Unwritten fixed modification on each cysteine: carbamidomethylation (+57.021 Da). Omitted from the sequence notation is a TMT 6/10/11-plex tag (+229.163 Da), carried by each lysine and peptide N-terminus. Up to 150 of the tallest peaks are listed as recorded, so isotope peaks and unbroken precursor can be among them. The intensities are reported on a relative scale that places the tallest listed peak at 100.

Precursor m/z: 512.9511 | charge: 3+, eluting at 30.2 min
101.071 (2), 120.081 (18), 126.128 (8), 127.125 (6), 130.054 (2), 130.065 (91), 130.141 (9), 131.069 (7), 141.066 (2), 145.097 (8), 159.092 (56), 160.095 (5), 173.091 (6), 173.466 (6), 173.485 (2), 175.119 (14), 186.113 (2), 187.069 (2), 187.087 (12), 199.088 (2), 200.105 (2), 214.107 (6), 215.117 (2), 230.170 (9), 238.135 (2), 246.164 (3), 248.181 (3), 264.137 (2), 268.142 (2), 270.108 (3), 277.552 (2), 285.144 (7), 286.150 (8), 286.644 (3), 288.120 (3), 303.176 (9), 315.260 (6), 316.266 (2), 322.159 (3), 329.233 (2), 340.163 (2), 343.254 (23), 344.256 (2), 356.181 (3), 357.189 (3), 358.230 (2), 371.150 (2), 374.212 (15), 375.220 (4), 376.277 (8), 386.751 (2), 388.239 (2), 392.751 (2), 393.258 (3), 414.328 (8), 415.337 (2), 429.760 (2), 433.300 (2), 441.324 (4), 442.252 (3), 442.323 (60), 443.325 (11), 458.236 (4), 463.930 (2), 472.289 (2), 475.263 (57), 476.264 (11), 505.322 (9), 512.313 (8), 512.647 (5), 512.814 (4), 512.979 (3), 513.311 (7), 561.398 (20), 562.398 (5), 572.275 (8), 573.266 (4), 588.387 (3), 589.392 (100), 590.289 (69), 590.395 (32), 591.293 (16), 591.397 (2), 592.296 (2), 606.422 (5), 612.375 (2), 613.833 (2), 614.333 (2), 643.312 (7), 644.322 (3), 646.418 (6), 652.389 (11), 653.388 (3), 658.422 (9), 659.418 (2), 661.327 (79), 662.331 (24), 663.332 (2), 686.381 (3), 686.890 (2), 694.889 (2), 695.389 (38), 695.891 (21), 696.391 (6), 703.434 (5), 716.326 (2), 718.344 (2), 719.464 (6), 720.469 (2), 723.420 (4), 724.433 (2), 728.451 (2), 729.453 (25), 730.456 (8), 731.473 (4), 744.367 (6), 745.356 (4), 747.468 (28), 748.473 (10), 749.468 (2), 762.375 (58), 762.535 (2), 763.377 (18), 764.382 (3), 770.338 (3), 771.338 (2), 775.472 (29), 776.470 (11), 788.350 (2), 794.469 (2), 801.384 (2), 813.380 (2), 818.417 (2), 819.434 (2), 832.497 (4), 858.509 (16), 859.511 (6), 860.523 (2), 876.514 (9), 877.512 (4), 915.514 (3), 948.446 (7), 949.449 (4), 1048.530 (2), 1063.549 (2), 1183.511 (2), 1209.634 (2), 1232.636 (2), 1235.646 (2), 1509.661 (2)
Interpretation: LVFWTADTAQR
ID confidence: 99%
Elemental formula: C68[13C]4H110N17[15N]O19; Calculated mass: 1535.8299 Da; Share of listed intensity explained: 65%; Bond coverage: 10 of 10; Organism: Chlamydomonas reinhardtii; Observed mass: 1535.831 Da; Order taken from the database: none
Ion assignments: [(589.39, "b3"), (661.33, "y6"), (590.29, "y5"), (442.32, "b2"), (762.38, "y7"), (475.26, "y4"), (159.09, "imm(W)"), (590.40, "b3 M+1"), (775.47, "b4"), (662.33, "y6 M+1"), (343.25, "b1"), (561.40, "a3"), (120.08, "imm(F)"), (763.38, "y7 M+1"), (591.29, "y5 M+1"), (858.51, "b5-H2O"), (374.21, "y3"), (175.12, "y1"), (443.33, "b2 M+1"), (476.26, "y4 M+1"), (776.47, "b4 M+1"), (876.51, "b5"), (130.14, "reporter"), (230.17, "intact tag"), (303.18, "y2"), (286.15, "y2-NH3"), (572.28, "y5-H2O"), (414.33, "a2"), (145.10, "internal-TA-CO"), (126.13, "reporter"), (948.45, "y8"), (643.31, "y6-H2O"), (127.13, "reporter"), (315.26, "a1"), (173.09, "internal-TA"), (744.37, "y7-H2O"), (859.51, "b5-H2O M+1"), (562.40, "a3 M+1"), (160.10, "imm(W) M+1"), (458.24, "y4-NH3"), (877.51, "b5 M+1"), (573.27, "y5-NH3"), (949.45, "y8 M+1"), (270.11, "internal-TAD-H2O"), (288.12, "internal-TAD"), (286.64, "y5-H2O^2"), (764.38, "y7 M+2"), (322.16, "y6-H2O^2"), (591.40, "b3 M+2"), (344.26, "b1 M+1"), (101.07, "imm(Q)"), (592.30, "y5 M+2"), (663.33, "y6 M+2"), (238.14, "y4^2"), (200.11, "internal-AQ"), (316.27, "a1 M+1")]

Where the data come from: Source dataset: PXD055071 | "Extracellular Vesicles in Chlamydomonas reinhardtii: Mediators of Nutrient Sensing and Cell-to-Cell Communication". Species of origin: Chlamydomonas reinhardtii. Cleavage enzyme: trypsin. Fragmentation: HCD; instrument: Orbitrap Fusion.